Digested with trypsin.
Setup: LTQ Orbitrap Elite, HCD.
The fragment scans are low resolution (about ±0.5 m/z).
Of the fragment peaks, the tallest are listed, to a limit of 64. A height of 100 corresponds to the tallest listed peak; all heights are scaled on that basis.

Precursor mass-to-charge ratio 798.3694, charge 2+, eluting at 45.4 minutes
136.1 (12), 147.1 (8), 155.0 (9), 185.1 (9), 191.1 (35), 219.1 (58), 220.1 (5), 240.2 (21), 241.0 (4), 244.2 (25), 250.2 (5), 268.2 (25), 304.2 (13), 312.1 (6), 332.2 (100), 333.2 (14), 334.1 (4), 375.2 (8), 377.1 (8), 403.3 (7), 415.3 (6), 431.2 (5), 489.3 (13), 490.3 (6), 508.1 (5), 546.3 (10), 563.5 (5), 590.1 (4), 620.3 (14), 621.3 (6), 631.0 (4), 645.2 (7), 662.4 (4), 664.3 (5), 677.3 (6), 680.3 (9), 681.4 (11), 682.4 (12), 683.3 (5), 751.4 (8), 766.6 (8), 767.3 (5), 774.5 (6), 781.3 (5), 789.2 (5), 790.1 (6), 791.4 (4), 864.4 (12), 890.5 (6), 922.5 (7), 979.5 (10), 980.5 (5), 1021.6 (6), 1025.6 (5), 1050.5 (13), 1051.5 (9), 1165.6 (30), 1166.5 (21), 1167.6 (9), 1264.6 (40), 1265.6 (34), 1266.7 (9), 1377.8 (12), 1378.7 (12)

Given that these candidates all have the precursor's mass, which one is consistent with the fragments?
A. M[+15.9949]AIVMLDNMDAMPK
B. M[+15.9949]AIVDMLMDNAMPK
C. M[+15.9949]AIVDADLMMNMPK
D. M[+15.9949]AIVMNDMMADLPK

C fits best.

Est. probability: 99%
Annotated peaks:
y1	147.1
a2	191.1
b2	219.1
y2	244.2
a3	304.2
b3	332.2
y3	375.2
a4	403.3
b4	431.2
y4	489.3
b5	546.3
y5	620.3
y5 isotope	621.3
y12-18^2	680.3
y6	751.4
y7	864.4
y8	979.5
y8 isotope	980.5
y9	1050.5
y9 isotope	1051.5
y10	1165.6
y10 isotope	1166.5
y11	1264.6
y11 isotope	1265.6
y12	1377.8
y12 isotope	1378.7